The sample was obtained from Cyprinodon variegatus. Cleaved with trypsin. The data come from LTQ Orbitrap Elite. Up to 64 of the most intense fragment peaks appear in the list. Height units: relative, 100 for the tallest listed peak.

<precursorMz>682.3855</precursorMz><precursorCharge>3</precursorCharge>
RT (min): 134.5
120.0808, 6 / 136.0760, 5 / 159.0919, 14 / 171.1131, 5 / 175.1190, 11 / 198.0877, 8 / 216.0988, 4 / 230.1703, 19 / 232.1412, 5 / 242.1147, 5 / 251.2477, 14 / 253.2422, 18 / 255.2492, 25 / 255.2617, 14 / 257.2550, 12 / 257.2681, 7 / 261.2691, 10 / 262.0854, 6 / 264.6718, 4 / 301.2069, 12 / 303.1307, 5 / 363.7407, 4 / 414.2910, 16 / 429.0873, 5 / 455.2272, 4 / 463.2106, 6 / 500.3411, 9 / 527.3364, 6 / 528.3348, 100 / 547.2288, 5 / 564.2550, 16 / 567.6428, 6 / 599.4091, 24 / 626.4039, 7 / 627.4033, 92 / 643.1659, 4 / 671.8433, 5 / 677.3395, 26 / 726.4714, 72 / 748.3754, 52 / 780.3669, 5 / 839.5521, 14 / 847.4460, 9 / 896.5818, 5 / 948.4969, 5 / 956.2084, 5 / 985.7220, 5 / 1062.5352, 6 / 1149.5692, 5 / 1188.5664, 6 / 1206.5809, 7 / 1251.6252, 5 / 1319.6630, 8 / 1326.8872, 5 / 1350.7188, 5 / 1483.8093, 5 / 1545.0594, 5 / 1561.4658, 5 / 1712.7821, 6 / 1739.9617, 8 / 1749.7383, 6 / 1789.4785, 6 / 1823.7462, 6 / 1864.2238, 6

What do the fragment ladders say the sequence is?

At charge 3+, a precursor m/z of 682.3855 gives a neutral mass of 2044.135 Da.

Start at 19.018 (water plus a proton) and follow the y series from the C-terminus:
y1 175.1190: +156.1012 = R
y2 232.1412: +57.0222 = G
y4 463.2106: +231.0694 = a gap consistent with A + C(+57.02)
y5 564.2550: +101.0444 = T
y6 677.3395: +113.0845 = L/I
y7 748.3754: +71.0359 = A
y8 847.4460: +99.0706 = V
y9 948.4969: +101.0509 = T
y10 1062.5352: +114.0383 = N
y11 1149.5692: +87.0340 = S
y12 1206.5809: +57.0117 = G
y13 1319.6630: +113.0821 = L/I
Last y -> MH+ (whole peptide): 725.48 = a gap, not read here

The b series is read from the N-terminus and starts from a proton (1.007):
b1 301.2069: +300.1996 = A with the terminal +229.16
b2 414.2910: +113.0841 = L/I
b3 528.3348: +114.0438 = N
b4 627.4033: +99.0685 = V
b5 726.4714: +99.0681 = V
b6 839.5521: +113.0807 = L/I
b7 896.5818: +57.0297 = G

What the steps support is (tmt)-ALNVVLGSNTVALT{231.0694}GR; they leave the rest open. L = Leu or Ile.

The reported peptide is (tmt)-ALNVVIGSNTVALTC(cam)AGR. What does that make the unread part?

C(cam)A accounts for the 231.0694 gap (calc. 231.068).
Whole peptide: calculated 2044.130 Da, measured 2044.135.

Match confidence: firm
Matched peaks:
int(IG) 171.1131
y(1) 175.1190
int(NT-H2O) 198.0877
int(NT) 216.0988
cleaved tag 230.1703
y(2) 232.1412
int(TC(cam)) 262.0854
b(1) 301.2069
int(SNT) 303.1307
b(2) 414.2910
y(4) 463.2106
a(3) 500.3411
b(3) 528.3348
y(5)-NH3 547.2288
y(5) 564.2550
a(4) 599.4091
b(4) 627.4033
y(6) 677.3395
b(5) 726.4714
y(7) 748.3754
b(6) 839.5521
y(8) 847.4460
b(7) 896.5818
y(9) 948.4969
y(10) 1062.5352
y(11) 1149.5692
y(12)-H2O 1188.5664
y(12) 1206.5809
y(13) 1319.6630